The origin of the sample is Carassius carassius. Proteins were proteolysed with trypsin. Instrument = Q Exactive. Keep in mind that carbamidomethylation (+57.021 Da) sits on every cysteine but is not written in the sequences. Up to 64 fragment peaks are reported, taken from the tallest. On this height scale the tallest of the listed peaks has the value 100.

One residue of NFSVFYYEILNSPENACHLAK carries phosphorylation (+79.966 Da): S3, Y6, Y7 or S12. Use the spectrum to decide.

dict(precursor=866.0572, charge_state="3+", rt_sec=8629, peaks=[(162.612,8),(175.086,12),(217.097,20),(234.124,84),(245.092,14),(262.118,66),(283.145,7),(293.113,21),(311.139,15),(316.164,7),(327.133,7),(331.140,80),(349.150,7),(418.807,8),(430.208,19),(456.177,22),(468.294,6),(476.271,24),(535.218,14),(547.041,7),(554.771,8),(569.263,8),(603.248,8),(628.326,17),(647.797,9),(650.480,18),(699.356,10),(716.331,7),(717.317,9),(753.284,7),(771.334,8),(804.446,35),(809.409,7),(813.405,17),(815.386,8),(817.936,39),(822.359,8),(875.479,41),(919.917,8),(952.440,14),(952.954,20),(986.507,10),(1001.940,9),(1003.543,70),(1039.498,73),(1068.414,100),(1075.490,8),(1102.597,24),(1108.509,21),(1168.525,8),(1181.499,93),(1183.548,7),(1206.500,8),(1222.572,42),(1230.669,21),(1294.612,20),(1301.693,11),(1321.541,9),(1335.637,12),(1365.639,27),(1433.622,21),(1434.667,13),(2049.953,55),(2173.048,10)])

The site of modification is S12; the peptide is NFSVFYYEILNS(ph)PENACHLAK. y12++ at 717.317, y10 at 1206.500 and y12 at 1433.622 can be matched with the modification on S12, but not with it on Y7. Supporting ion data: y12++ at 717.317, y10 at 1206.500 and y12 at 1433.622. Fit: S12, not Y6. y12++ at 717.317, y10 at 1206.500 and y12 at 1433.622: consistent with S12, not with S3.

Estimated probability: 99%
Annotation:
1181.499,b19-NH3++
234.124,a2
331.140,b3-H2O
1039.498,y9
262.118,b2
1222.572,y11-H3PO4
456.177,internal-YYE
293.113,internal-YE
1108.509,y10-H3PO4
1433.622,y12
430.208,b4-H2O
813.405,y7
628.326,y5
311.139,internal-FY
952.440,y16-H3PO4++
245.092,b2-NH3
1335.637,y12-H3PO4
699.356,y6
717.317,y12++
1206.500,y10
554.771,y10-H3PO4++
569.263,internal-YYEI
603.248,internal-FYYE
919.917,y15++
327.133,internal-YY
283.145,internal-FY-CO
349.150,b3
468.294,y4